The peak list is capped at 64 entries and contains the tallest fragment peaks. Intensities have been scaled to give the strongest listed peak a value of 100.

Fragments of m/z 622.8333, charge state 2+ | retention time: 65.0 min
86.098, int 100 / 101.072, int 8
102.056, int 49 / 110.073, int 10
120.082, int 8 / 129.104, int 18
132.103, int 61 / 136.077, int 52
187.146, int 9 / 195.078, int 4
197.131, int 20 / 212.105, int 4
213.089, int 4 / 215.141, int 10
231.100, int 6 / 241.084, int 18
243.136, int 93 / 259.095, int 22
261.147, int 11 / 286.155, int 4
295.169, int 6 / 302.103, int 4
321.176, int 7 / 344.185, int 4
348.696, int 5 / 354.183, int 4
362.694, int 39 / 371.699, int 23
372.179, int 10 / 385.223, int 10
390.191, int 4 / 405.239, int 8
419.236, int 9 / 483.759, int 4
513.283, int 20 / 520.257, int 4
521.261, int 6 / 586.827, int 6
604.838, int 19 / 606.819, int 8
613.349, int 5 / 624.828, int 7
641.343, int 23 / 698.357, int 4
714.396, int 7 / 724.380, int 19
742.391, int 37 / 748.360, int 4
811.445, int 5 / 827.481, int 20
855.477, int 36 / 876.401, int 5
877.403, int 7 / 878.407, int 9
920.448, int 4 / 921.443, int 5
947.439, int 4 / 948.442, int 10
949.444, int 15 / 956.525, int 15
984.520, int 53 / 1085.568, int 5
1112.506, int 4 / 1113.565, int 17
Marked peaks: 132.103 y1 | 261.147 y2 | 390.191 y3 | 286.155 b2 | 385.223 b3 | 513.283 b4 | 641.343 b5 | 321.176 b5 2+ | 742.391 b6 | 371.699 b6 2+ | 855.477 b7 | 984.520 b8 | 1113.565 b9 | 243.136 y2-H2O | 372.179 y3-H2O | 724.380 b6-H2O | 362.694 b6-H2O 2+ | 419.236 b7-H2O 2+ | 483.759 b8-H2O 2+ | 613.349 a5 | 714.396 a6 | 827.481 a7 | 956.525 a8 | 1085.568 a9 | 187.146 int. TL-CO | 197.131 int. TL-H2O | 215.141 int. TL | 231.100 int. EE-CO | 241.084 int. EE-H2O | 259.095 int. EE | 344.185 int. TLE | 86.098 imm(L/I) | 101.072 imm(Q) | 102.056 imm(E)
Putative IDs:
  REVQQTLEEL	99%
PTMs: none; Mass error: +9.0 ppm; Intensity explained: 75%; Bonds covered: 8 of 9; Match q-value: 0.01; Protein's organism: Homo sapiens; Residues the ladder does not order: R1-E2

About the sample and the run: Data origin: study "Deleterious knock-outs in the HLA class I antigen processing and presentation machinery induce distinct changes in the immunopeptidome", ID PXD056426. The origin of the sample is Homo sapiens. Experimental condition: strain: HAP1; material: cultured cells; extract: HLA class I immunopeptides (W6/32 immunoprecipitation). Protease digestion: not performed. Mass spectrometer: Q Exactive HF. Fragmentation method: HCD.